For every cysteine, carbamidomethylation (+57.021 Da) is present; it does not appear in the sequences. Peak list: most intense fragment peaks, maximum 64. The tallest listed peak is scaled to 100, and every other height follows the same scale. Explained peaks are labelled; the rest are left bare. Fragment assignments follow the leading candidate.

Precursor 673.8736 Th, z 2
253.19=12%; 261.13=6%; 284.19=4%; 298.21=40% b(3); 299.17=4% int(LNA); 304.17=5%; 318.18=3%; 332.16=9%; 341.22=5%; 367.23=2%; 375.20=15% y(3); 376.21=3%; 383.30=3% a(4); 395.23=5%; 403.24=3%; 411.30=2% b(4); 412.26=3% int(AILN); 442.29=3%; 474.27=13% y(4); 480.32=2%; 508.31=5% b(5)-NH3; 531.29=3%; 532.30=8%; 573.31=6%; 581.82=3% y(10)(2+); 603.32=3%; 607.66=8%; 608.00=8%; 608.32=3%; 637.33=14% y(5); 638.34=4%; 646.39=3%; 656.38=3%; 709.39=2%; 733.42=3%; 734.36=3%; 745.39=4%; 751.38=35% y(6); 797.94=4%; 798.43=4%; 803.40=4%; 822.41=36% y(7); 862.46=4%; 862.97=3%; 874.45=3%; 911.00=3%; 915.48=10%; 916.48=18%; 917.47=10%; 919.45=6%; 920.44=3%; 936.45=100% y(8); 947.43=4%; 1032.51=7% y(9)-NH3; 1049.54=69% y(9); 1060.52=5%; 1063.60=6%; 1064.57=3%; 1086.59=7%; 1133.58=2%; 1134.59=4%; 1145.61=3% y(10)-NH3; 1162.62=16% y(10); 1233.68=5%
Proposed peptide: LAILNANYVAER (confidence 0.99)
Modifications: none
Molecular formula: C60H99N17O18
Monoisotopic mass: 1345.7354 Da
Error: -2.0 ppm
Intensity explained: 62%
Bond coverage: 8 of 11
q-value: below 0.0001
Protein's organism: Myxococcus xanthus
Precursor neutral mass: 1345.733 Da

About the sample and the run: Sampled organism(s): Myxococcus xanthus. The sample: material: cells; treatment: biotin 100 µM and cephalexin 35 µg/ml; time: 4 h; medium: 1% CTT liquid medium; extract: streptavidin enrichment of biotinylated proteins, on-bead tryptic digest. Proteins were cut into peptides with trypsin. Acquisition: HCD on Orbitrap Exploris 480.